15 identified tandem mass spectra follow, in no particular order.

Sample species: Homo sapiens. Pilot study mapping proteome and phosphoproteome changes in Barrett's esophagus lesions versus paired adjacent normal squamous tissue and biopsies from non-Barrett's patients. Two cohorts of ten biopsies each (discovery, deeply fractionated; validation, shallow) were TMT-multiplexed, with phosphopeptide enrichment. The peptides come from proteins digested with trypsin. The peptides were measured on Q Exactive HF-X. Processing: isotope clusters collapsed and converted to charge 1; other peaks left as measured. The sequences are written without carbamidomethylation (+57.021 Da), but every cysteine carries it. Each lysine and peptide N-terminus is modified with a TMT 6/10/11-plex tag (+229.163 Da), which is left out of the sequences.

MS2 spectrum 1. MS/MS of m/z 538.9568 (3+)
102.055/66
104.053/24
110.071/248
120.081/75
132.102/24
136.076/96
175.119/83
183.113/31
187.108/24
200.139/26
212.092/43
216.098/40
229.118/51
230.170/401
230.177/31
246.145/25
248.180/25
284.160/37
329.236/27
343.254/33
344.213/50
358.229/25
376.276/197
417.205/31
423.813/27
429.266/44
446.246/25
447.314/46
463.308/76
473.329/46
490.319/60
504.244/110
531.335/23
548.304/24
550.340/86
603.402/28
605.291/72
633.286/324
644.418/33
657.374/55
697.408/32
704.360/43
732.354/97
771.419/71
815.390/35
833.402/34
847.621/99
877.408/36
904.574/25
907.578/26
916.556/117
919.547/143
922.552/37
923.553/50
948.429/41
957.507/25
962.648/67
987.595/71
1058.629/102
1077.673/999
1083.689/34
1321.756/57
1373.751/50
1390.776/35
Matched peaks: y1 +K at 376.276; y2 +S at 463.308; y3 +S at 550.340; y4 +F at 697.408; b1 +Q at 358.229; b2 +A at 429.266; b4 +LD at 657.374; b5 +N at 771.419; immonium M at 104.053; immonium F at 120.081; tag ion at 230.170
Best candidate: QALDNM(+15.99)FSSK
Match probability: 0.90
Intensity explained: 21%
Protein match: Gastrokine-2 (GKN2, Q86XP6)
Location: 105-114
Residues the ladder does not order: L3-D4

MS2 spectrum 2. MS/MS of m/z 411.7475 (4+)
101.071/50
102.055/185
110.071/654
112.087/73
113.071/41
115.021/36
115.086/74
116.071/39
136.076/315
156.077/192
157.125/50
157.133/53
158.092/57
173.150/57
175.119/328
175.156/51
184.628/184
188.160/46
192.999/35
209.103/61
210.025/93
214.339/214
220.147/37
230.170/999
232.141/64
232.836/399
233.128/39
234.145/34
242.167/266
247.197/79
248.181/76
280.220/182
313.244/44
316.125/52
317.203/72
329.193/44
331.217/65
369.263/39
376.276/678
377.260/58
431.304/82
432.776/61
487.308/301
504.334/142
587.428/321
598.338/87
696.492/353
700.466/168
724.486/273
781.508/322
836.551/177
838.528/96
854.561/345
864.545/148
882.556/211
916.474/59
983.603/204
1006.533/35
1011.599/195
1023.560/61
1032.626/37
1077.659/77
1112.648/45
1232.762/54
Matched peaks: y1 +K at 376.276; y2 +Q at 504.334; b1 +K at 587.428; b2 +H at 724.486; b2^3 at 242.167; b3 +G at 781.508; b4 +T at 882.556; b5 +E at 1011.599; y2-NH3 at 487.308; b4-H2O at 864.545; b4-H2O^2 at 432.776; a2 at 696.492; a4 at 854.561; a5 at 983.603; immonium Q at 101.071; immonium E at 102.055; immonium H at 110.071; tag ion at 230.170
Best candidate: KHGTEEQK
Match probability: 0.99
Intensity explained: 57%
Protein match: Short/branched chain specific acyl-CoA dehydrogenase, mitochondrial (ACADSB, P45954)
Location: 152-159
Residues the ladder does not order: none

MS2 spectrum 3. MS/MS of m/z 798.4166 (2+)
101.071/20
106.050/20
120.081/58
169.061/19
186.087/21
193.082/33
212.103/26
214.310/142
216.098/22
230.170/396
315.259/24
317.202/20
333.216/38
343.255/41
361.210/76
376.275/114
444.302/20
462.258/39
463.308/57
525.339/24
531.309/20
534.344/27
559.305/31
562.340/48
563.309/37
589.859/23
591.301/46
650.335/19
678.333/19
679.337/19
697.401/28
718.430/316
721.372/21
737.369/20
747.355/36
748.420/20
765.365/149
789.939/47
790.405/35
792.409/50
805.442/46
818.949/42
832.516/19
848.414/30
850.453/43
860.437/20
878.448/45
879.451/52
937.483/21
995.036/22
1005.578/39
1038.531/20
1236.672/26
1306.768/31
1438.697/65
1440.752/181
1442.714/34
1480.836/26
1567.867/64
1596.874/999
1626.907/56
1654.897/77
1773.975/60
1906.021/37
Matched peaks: y1 +K at 376.275; y3 +GE at 562.340; y4 +W at 748.420; y5 +G at 805.442; b1 +S at 317.202; b3 +NQ at 559.305; b6 +TMG at 848.414; a3 at 531.309; immonium Q at 101.071; tag ion at 230.170
Best candidate: SNQTMGWGEK
Match probability: 0.90
Intensity explained: 17%
Protein match: Mitogen-activated protein kinase kinase kinase kinase 4 (MAP4K4, O95819)
Location: 1170-1179
Residues the ladder does not order: N2-Q3, T4-M5, G8-E9

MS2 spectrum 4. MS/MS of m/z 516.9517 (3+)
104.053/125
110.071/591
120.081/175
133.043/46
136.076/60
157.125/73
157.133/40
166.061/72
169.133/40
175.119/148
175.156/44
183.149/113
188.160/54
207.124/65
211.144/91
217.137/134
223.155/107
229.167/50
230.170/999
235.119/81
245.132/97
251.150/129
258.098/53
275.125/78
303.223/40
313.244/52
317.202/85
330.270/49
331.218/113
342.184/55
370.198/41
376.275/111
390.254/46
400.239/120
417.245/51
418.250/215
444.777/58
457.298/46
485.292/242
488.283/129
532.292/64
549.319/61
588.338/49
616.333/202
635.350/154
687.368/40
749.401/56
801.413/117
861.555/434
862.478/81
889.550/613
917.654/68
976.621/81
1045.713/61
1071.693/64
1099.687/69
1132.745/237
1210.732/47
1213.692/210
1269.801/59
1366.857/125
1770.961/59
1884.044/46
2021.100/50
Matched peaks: y1 +R at 175.119; y3 +IE at 417.245; y4 +A at 488.283; y5 +F at 635.350; y8 +GGL at 862.478; b1 +S at 317.202; b3 +PA at 485.292; b4 +M at 616.333; b5 +A at 687.368; b7 +GG at 801.413; a3 at 457.298; a4 at 588.338; immonium M at 104.053; immonium F at 120.081; tag ion at 230.170
Best candidate: SPAMAGGLFAIER
Match probability: 0.99
Intensity explained: 33%
Protein match: N-acetylgalactosaminyltransferase 7 (GALNT7, Q86SF2)
Location: 384-396
Residues the ladder does not order: P2-A3, I11-E12

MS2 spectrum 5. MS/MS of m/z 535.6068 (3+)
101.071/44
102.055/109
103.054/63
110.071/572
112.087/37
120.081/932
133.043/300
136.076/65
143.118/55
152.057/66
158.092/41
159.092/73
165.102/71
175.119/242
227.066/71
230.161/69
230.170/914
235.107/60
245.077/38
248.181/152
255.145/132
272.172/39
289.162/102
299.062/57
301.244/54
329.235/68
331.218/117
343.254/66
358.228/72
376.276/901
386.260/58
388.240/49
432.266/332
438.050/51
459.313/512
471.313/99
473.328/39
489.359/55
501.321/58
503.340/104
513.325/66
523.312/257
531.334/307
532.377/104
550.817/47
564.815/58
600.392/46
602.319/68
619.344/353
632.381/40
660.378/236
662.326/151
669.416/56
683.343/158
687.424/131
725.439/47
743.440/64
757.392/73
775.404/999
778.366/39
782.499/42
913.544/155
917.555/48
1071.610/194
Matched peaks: y1 +K at 376.276; y2 +M(+15.99) at 523.312; y3 +C at 683.343; b1 +T at 331.218; b2 +T at 432.266; b3 +V at 531.334; b4 +E at 660.378; b5 +D at 775.404; y2-CH4SO at 459.313; y3-CH4SO at 619.344; b3-H2O at 513.325; b5-H2O at 757.392; a3 at 503.340; a4 at 632.381; internal ED-H2O at 227.066; internal ED at 245.077; immonium E at 102.055; immonium F at 120.081; immonium C(cam) at 133.043; tag ion at 230.170
Best candidate: TTVEDFCM(+15.99)K
Match probability: 0.99
Intensity explained: 64%
Protein match: Developmentally-regulated GTP-binding protein 1 (DRG1, Q9Y295)
Location: 316-324
Residues the ladder does not order: none

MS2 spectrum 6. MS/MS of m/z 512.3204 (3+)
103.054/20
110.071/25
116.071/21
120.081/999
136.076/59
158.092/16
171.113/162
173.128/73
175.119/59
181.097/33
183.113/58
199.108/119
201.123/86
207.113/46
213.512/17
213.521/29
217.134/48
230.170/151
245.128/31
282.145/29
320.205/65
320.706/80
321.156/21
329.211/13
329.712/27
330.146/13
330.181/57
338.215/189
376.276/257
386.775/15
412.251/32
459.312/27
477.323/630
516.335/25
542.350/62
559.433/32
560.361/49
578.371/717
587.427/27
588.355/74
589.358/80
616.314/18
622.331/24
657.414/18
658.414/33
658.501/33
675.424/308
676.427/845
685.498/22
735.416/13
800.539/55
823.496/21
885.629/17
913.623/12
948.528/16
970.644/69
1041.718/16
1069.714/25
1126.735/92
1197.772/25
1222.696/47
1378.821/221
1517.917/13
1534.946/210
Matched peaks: y1 +R at 175.119; y6 at 622.331; y7 +L at 735.416; y9 +VN at 948.528; b1 +K at 587.427; b3 +VN at 800.539; b4 +L at 913.623; b5 +G at 970.644; b6 +V at 1069.714; b7 +G at 1126.735; b8 +A at 1197.772; y1-NH3 at 158.092; y2-NH3 at 321.156; a1 at 559.433; a2 at 658.501; a4 at 885.629; a6 at 1041.718; prec at 1534.946; immonium Y at 136.076; tag ion at 230.170
Best candidate: KVNLGVGAYR
Match probability: 0.90
Intensity explained: 14%
Protein match: Aspartate aminotransferase, cytoplasmic (GOT1, P17174)
Location: 33-42
Residues the ladder does not order: V2-N3

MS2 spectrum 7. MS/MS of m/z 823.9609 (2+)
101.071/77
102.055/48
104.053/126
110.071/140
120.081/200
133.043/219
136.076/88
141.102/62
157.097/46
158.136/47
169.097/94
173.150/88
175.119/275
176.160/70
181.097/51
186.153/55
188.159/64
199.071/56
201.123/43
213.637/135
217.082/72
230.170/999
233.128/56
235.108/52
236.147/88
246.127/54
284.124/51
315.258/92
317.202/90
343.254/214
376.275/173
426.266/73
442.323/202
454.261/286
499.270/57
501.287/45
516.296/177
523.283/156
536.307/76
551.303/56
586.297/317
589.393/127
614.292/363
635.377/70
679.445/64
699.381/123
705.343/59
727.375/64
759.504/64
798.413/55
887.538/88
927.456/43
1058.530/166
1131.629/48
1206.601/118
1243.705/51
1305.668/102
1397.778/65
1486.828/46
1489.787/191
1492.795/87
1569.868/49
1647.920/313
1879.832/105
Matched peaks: y1 +R at 175.119; y4 +PLM at 516.296; y9 at 1058.530; b1 +L at 343.254; b2 +V at 442.323; b3 +F at 589.393; b8 at 1131.629; y4-NH3 at 499.270; a1 at 315.258; immonium Q at 101.071; immonium E at 102.055; immonium M at 104.053; immonium F at 120.081; tag ion at 230.170
Best candidate: LVFPTSQEPLMR
Match probability: 0.90
Intensity explained: 36%
Protein match: Cytosolic phospholipase A2 beta (PLA2G4B, P0C869)
Location: 229-240
Residues the ladder does not order: P4-E8, P9-M11

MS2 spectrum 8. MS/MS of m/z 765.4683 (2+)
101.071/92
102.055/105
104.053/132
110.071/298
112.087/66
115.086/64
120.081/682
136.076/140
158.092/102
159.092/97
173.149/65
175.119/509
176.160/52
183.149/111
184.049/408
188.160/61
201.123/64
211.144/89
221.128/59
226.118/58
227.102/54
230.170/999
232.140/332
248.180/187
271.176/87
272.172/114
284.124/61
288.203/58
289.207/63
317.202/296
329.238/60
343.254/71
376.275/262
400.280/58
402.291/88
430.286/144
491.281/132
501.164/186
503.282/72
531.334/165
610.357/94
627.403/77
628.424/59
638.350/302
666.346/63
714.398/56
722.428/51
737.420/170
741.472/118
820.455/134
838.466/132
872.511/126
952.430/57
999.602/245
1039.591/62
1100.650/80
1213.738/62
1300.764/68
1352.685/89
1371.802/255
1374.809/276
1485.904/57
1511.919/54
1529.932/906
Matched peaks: y1 +R at 175.119; y2 +I at 288.203; y9 at 999.602; y10 +T at 1100.650; y11 +I at 1213.738; b1 +S at 317.202; b2 +I at 430.286; b3 +T at 531.334; b5 +PL at 741.472; b6 +M at 872.511; y1-NH3 at 158.092; y2-NH3 at 271.176; a1 at 289.207; a2 at 402.291; prec at 1529.932; immonium M at 104.053; immonium R-NH3 at 112.087; tag ion at 230.170
Best candidate: SITPLMLSGIIR
Match probability: 0.99
Intensity explained: 41%
Protein match: Lysine-specific demethylase 2B (KDM2B, Q8NHM5)
Location: 1112-1123
Residues the ladder does not order: P4-L5, L7-I10

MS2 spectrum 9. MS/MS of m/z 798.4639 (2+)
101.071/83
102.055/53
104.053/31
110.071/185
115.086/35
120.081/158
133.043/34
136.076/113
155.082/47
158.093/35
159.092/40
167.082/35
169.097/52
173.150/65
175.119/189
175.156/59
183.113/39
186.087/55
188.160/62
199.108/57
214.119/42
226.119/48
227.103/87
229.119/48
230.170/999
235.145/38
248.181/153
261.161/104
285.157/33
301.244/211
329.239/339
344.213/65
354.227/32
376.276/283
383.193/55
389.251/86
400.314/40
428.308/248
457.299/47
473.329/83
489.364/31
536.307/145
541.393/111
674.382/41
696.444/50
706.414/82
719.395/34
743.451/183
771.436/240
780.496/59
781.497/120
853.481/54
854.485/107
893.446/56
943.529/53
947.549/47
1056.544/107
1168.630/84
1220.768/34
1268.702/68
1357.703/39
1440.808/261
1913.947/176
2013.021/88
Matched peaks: y1 +K at 376.276; y2 +C at 536.307; y4 +GL at 706.414; y5 +F at 853.481; y8 +LSD at 1168.630; b1 +V at 329.239; b2 +V at 428.308; b3 +L at 541.393; b5 +SD at 743.451; b7 +FG at 947.549; a1 at 301.244; a2 at 400.314; immonium F at 120.081; immonium C(cam) at 133.043; tag ion at 230.170
Best candidate: VVLSDFGLCK
Match probability: 0.99
Intensity explained: 45%
Protein match: Serine/threonine-protein kinase/endoribonuclease IRE2 (ERN2, Q76MJ5)
Location: 656-665
Residues the ladder does not order: S4-D5

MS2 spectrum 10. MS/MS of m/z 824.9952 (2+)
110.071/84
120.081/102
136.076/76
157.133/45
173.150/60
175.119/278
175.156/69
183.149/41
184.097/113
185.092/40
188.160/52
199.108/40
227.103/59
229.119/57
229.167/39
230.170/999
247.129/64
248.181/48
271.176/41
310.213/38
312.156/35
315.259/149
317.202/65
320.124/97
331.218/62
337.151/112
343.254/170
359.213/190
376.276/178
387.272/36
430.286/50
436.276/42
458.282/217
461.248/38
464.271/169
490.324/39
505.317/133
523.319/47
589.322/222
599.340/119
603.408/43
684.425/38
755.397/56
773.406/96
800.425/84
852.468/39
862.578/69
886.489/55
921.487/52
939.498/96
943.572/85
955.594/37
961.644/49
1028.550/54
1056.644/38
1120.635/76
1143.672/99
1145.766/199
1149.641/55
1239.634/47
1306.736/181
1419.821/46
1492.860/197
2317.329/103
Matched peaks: y1 +R at 175.119; y9 at 955.594; y10 +T at 1056.644; y11 +S at 1143.672; y12 +Y at 1306.736; b1 +L at 343.254; b6 at 852.468; b7 +S at 939.498; b9 +PL at 1149.641; y2-NH3 at 271.176; b7-H2O at 921.487; a1 at 315.259; internal PLV at 310.213; immonium Y at 136.076; tag ion at 230.170
Best candidate: LYSTSASPLVLLR
Match probability: 0.99
Intensity explained: 37%
Protein match: Ubiquinone biosynthesis monooxygenase COQ6, mitochondrial (COQ6, Q9Y2Z9)
Location: 433-445
Residues the ladder does not order: S5-A6, P8-L9, V10-L12

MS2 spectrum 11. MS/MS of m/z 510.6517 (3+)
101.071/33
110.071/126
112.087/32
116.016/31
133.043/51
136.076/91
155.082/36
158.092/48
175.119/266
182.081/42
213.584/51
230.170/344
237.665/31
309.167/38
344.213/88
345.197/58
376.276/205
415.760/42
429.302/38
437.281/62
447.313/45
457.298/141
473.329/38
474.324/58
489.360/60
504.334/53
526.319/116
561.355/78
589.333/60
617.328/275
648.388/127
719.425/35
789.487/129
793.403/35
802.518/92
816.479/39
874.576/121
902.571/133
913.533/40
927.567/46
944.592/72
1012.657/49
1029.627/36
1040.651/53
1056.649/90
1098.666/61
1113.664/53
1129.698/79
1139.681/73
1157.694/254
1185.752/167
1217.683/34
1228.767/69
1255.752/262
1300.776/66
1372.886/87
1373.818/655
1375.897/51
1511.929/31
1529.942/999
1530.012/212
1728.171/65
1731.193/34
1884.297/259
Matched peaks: y1 +R at 175.119; y9 at 1185.752; b1 +D at 345.197; b3 +SK at 789.487; b4 +I at 902.571; b6 +PG at 1056.649; b7 +T at 1157.694; y1-NH3 at 158.092; b7-H2O at 1139.681; a4 at 874.576; a7 at 1129.698; prec at 1529.942; immonium R-NH3 at 112.087; tag ion at 230.170
Best candidate: DSKIPGTVVR
Match probability: 0.98
Intensity explained: 39%
Protein match: Probable phospholipid-transporting ATPase IIA (ATP9A, O75110)
Location: 365-374
Residues the ladder does not order: S2-K3, P5-G6

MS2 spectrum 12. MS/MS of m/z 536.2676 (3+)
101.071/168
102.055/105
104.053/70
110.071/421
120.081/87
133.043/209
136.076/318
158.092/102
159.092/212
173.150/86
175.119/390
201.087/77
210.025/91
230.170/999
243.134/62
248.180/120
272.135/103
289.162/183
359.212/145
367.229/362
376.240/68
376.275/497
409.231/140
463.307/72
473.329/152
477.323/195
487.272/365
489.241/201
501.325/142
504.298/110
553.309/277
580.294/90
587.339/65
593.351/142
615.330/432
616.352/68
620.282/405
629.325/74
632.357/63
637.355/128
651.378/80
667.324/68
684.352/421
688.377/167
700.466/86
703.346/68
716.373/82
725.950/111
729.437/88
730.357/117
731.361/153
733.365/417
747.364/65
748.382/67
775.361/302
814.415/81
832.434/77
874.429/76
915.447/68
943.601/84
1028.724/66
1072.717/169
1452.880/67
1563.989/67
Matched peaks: y1 +R at 175.119; y2 +N at 289.162; y4 +AE at 489.241; y5 +M at 620.282; y6 +I at 733.365; y7 +V at 832.434; b1 +E at 359.212; b2 +Q at 487.272; b3 +Q at 615.330; b4 +C at 775.361; b5 +V at 874.429; y1-NH3 at 158.092; y2-NH3 at 272.135; a3 at 587.339; a4 at 747.364; immonium Q at 101.071; immonium E at 102.055; immonium M at 104.053; immonium C(cam) at 133.043; tag ion at 230.170
Best candidate: EQQCVIMAENR
Match probability: 0.99
Intensity explained: 44%
Residues the ladder does not order: A8-E9

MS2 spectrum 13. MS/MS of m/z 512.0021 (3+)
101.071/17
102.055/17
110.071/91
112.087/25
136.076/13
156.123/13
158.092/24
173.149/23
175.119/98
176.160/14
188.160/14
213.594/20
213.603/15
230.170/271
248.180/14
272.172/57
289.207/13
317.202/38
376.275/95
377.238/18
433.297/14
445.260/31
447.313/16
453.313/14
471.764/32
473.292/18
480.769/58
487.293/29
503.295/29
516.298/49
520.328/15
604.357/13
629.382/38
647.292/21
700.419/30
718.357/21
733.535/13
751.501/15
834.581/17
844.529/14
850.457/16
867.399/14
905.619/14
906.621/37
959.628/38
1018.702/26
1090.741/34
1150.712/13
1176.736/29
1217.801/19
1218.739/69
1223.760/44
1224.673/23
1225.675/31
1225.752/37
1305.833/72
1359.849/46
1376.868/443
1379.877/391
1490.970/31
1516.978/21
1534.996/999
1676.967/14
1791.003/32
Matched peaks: y1 +K at 376.275; y2 +K at 733.535; y3 +T at 834.581; y4 +A at 905.619; y4^2 at 453.313; y5 +I at 1018.702; y7 +QA at 1217.801; b1 +S at 317.202; b2 +Q at 445.260; b3 +A at 516.298; b4 +I at 629.382; b5 +A at 700.419; a1 at 289.207; immonium Q at 101.071; tag ion at 230.170
Best candidate: SQAIATKK
Match probability: 0.90
Intensity explained: 18%
Protein match: Apolipoprotein B-100 (APOB, P04114)
Location: 4479-4486
Residues the ladder does not order: none

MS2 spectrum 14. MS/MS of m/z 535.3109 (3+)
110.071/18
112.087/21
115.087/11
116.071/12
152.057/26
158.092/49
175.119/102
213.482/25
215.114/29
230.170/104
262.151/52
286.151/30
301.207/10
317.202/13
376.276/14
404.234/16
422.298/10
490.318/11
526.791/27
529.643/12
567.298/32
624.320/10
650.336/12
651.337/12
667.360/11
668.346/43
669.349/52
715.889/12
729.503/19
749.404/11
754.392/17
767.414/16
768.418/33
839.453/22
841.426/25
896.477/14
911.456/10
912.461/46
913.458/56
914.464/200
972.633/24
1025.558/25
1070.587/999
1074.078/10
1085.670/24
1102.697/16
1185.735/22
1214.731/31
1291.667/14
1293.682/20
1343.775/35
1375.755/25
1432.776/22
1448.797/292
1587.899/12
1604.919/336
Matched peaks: y1 +R at 175.119; y2 +S at 262.151; b1 +A at 301.207; b3 +AK at 729.503; b6 +LEN at 1085.670; y1-NH3 at 158.092; immonium R-NH3 at 112.087; tag ion at 230.170
Best candidate: AAKLENQESR
Match probability: 0.90
Intensity explained: 12%
Protein match: Rho GTPase-activating protein 26 (ARHGAP26, Q9UNA1)
Location: 476-485
Residues the ladder does not order: A2-K3, L4-N6, Q7-E8

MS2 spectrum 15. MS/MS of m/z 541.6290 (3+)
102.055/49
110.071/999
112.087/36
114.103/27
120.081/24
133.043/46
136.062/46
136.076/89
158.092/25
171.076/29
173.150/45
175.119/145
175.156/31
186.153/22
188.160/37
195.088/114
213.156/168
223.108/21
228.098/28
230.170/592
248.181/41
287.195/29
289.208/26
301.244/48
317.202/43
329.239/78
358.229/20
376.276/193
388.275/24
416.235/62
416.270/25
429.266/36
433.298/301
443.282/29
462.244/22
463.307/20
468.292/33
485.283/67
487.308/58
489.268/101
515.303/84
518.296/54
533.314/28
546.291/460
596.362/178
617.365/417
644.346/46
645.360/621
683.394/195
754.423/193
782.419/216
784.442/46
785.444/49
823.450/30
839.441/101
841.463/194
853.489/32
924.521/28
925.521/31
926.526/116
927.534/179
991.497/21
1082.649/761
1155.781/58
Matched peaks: y1 +K at 376.276; y2 +G at 433.298; y3 +Y at 596.362; y4 +S at 683.394; y5 +T at 784.442; y6 +G at 841.463; b1 +V at 329.239; b2 +C at 489.268; b3 +G at 546.291; b4 +V at 645.360; b5 +H at 782.419; b6 +G at 839.441; y2-NH3 at 416.270; y6-H2O at 823.450; a1 at 301.244; a3 at 518.296; a4 at 617.365; a5 at 754.423; internal HG at 195.088; immonium H at 110.071; immonium C(cam) at 133.043; immonium Y at 136.076; tag ion at 230.170
Best candidate: VCGVHGTSYGK
Match probability: 0.99
Intensity explained: 66%
Protein match: Protein mono-ADP-ribosyltransferase PARP12 (PARP12, Q9H0J9)
Location: 583-593
Residues the ladder does not order: none